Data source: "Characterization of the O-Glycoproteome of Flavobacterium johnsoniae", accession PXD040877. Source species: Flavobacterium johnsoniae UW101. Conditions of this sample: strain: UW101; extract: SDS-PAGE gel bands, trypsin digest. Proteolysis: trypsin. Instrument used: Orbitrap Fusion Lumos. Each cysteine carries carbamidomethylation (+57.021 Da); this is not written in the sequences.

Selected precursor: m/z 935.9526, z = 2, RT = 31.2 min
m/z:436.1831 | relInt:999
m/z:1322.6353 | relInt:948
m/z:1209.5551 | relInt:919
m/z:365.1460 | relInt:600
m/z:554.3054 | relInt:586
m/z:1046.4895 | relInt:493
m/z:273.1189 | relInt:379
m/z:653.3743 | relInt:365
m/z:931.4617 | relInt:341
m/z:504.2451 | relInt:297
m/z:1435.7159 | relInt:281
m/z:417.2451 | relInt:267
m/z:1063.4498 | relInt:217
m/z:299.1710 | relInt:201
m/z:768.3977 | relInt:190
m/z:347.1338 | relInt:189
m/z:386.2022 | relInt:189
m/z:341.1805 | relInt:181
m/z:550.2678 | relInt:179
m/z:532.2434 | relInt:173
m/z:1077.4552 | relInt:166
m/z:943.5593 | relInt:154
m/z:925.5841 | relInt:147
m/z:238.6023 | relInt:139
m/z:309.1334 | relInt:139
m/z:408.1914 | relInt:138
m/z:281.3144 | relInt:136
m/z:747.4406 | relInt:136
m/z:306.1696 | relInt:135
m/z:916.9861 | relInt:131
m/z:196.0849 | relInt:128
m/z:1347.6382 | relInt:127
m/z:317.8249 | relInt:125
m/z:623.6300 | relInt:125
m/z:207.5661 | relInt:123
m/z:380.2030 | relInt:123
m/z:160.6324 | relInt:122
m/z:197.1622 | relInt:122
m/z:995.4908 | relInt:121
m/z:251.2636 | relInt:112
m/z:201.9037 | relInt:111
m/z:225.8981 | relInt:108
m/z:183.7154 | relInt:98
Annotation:
y4	417.25
y5	554.31
y6	653.37
y7	768.40
y8	931.46
y9	1046.49
y10	1209.56
y11	1322.64
y12	1435.72
b3	365.15
b4	436.18
b3-H2O	347.13
b5-NH3	532.24
SNA internal	273.12
NAI internal	299.17
SNAI internal	386.20
Assignment: YSNAILYDYDVHGNVK - 99%
Modifications: none
Molecular formula: C85H123N21O27
Calculated mass: 1869.8897 Da
Precursor error: +0.5 ppm
Backbone bonds with an ion: 10 of 15
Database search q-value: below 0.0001
Species: Flavobacterium johnsoniae
Stretches of unproven order: Y1-N3, G13-K16